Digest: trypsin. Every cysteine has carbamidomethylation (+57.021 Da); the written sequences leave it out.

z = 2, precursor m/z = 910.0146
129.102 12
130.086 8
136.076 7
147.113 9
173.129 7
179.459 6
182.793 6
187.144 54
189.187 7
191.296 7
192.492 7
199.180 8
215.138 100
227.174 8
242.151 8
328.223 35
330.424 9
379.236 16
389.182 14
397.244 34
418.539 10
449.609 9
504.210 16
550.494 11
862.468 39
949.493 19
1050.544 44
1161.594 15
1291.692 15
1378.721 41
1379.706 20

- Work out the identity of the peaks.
  147.113 -> y_1 +K; 862.468 -> y_7; 949.493 -> y_8 +S; 1050.544 -> y_9 +T; 1291.692 -> y_11 +LQ; 1378.721 -> y_12 +S; 215.138 -> b_2 +TL; 328.223 -> b_3 +L; 129.102 -> y_1-H2O; 130.086 -> y_1-NH3; 187.144 -> a_2; 199.180 -> internal-LL-CO; 227.174 -> internal-LL; 242.151 -> internal-LQ; 389.182 -> internal-PYQ; 504.210 -> internal-PYQD; 136.076 -> imm Y; 1379.706 -> y_12 13C

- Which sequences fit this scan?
  TLLLSLQTSPYQDIVK
Chance of being right: 99%
Other contenders: none close

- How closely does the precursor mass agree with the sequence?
  Calculation gives m/z 910.0142, hence an error of +0.4 ppm.

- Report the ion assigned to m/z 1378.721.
  It is y_12 at m/z 1378.721: the last 12 residues (SLQTSPYQDIVK), charge 1+.

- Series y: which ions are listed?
  y1, y7, y8, y9, y11 and y12.